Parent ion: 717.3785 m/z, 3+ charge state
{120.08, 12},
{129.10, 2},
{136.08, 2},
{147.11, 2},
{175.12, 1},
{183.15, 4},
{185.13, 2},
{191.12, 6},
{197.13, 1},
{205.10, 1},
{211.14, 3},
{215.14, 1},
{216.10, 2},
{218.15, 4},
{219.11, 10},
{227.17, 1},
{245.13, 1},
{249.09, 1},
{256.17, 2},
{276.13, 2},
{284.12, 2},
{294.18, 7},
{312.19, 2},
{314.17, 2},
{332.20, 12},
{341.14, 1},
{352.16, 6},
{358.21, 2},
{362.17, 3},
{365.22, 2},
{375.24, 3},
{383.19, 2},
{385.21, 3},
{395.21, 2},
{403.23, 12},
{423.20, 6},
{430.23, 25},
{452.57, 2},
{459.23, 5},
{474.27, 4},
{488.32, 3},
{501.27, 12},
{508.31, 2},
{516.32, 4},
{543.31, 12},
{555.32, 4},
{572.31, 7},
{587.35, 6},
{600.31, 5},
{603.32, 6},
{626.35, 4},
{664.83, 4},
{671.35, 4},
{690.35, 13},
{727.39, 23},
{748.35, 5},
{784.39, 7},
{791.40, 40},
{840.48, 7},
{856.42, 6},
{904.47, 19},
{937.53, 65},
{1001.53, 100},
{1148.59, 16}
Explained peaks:
147.11 y1+ +K
218.15 y2+ +A
430.23 y4+ +PD
543.31 y5+ +L
690.35 y6+ +M[Oxidation]
791.40 y7+ +T
904.47 y8+ +I
1001.53 y9+ +P
501.27 y9++
1148.59 y10+ +F
219.11 b2+ +AF
332.20 b3+ +L
403.23 b4+ +A
516.32 b5+ +L
587.35 b6+ +A
129.10 y1-H2O+
626.35 y6-CH4SO+
727.39 y7-CH4SO+
840.48 y8-CH4SO+
937.53 y9-CH4SO+
191.12 a2+
375.24 a4+
183.15 PI-CO internal
185.13 LA internal
197.13 IT-H2O internal
211.14 PI internal
215.14 IT internal
216.10 SQ internal
245.13 FP internal
249.09 TM[Oxidation] internal
256.17 ALA internal
276.13 QF internal
284.12 PDA internal
294.18 PIT-H2O internal
312.19 PIT internal
314.17 LAE internal
358.21 FPI internal
362.17 ITM[Oxidation] internal
385.21 ALAE internal
459.23 PITM[Oxidation] internal
572.31 PITM[Oxidation]L internal
120.08 imm(F)
Sequence: AFLALAEASQFPITM[Oxidation]LPDAK
Confidence: 99%
Mods: oxidation on M15; Elemental formula: C99H156N22O29S; Mass error: +0.3 ppm; Explained intensity: 86%; Bond coverage: 14 of 19; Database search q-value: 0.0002; Observed mass: 2149.114 Da; Order taken from the database: A1-F2, E7-Q10, P17-D18

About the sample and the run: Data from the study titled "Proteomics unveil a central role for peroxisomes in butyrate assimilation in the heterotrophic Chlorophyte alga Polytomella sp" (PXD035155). The biological material was derived from Polytomella sp. SAG 198.80. The digestion used trypsin. The data come from Q Exactive HF.